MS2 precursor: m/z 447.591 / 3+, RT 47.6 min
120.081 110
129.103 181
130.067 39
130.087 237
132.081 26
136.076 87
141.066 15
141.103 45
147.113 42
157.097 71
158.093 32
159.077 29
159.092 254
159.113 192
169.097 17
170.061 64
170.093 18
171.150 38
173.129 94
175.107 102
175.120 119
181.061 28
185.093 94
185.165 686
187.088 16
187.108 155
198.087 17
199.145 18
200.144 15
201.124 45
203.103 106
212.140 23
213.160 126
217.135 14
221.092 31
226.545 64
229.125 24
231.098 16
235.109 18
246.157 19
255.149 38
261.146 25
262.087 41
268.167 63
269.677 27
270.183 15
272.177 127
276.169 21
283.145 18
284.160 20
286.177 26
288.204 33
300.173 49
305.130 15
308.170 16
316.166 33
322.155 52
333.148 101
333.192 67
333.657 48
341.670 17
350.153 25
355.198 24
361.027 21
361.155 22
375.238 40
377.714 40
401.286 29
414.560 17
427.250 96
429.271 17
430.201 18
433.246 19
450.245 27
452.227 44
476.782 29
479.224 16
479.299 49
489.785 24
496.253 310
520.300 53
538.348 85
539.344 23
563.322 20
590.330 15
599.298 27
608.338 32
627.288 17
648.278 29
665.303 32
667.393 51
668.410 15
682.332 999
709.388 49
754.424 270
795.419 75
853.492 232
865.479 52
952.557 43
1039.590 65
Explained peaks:
- 175.120: y_1 +R
- 288.204: y_2 +L
- 401.286: y_3 +I
- 538.348: y_4 +H
- 269.677: y_4^2
- 667.393: y_5 +E
- 754.424: y_6 +S
- 377.714: y_6^2
- 853.492: y_7 +V
- 427.250: y_7^2
- 952.557: y_8 +V
- 476.782: y_8^2
- 1039.590: y_9 +S
- 520.300: y_9^2
- 203.103: b_2 +TT
- 158.093: y_1-NH3
- 185.093: b_2-H2O
- 284.160: b_3-H2O
- 175.107: a_2
- 268.167: int(VSV-H2O)
- 286.177: int(VSV)
Ranking:
#1 TTVSVVSEHILR [99%]
PTMs: none | Intensity explained: 22% | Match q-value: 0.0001 | Protein: Tyrosine--tRNA ligase (tyrS, H9UEM8) | Taxon: Fervidobacterium pennivorans | Neutral mass: 1339.751 Da | Residues the ladder does not order: none
Probably mixed in: NM[Oxidation]VIGVTEGFKK/3 at m/z 446.91, with y_1 147.113, b_2 262.087, b_3 361.155, y_4 479.299, y_5 608.338, y_6 709.388, y_8 865.479

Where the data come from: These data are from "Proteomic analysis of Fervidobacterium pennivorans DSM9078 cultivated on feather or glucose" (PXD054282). Sampled organism(s): Fervidobacterium pennivorans DSM 9078. The sample: strain: DSM 9078; genome: CP003260. Digestion: trypsin. The data come from Orbitrap Exploris 480.